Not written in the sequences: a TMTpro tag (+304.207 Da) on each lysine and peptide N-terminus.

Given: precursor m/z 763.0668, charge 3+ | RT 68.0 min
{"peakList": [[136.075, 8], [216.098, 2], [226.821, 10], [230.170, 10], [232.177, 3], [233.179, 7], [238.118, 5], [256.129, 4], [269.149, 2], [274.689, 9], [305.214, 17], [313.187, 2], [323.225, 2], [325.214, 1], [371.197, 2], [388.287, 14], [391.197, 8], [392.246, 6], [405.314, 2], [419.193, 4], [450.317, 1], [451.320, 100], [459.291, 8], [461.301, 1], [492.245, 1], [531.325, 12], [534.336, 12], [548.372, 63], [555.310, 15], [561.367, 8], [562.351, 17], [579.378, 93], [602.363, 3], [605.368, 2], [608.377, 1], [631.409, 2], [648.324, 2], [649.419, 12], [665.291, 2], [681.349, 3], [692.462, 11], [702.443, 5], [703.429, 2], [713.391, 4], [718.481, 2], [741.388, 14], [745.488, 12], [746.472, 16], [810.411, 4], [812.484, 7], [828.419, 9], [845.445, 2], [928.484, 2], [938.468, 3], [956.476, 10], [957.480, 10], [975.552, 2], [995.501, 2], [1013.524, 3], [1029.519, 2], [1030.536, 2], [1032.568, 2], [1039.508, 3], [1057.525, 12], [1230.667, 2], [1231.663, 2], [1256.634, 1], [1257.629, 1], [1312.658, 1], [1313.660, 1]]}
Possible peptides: {"SYWSQTPTGYYTPK": 0.99}
Monoisotopic mass: 2286.1818 Da
Mass error: -1.4 ppm
Cleavages seen: 12 of 13
Protein: L,D-TPase catalytic domain-containing protein (Bd3176, Q6MII1)
Protein's organism: Bdellovibrio bacteriovorus
Residues whose order the peaks leave open: P7-T8
Fragment ions: y1 = 451.320, y2 = 548.372, y2^2+ = 274.689, y3 = 649.419, y3^2+ = 325.214, y4 = 812.484, y5 = 975.552, y6 = 1032.568, y8 = 1230.667, b1 = 392.246, b2 = 555.310, b3 = 741.388, b4 = 828.419, b5 = 956.476, b6 = 1057.525, b9 = 1312.658, y3-18 = 631.409, b4-18 = 810.411, b5-18 = 938.468, b6-18 = 1039.508, a3 = 713.391, a5 = 928.484, internal-SQ = 216.098, internal-PTG-18 = 238.118, internal-PTG = 256.129, internal-PTGY = 419.193, imm Y = 136.075, cleaved tag = 305.214, b5 isotope = 957.480, b9 isotope = 1313.660

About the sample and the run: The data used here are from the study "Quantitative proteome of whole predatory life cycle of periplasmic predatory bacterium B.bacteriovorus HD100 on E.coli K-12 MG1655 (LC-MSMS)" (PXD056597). The sample derives from Bdellovibrio bacteriovorus HD100. Enzymatic digestion was performed using trypsin. The instrument in this experiment was Orbitrap Fusion Lumos.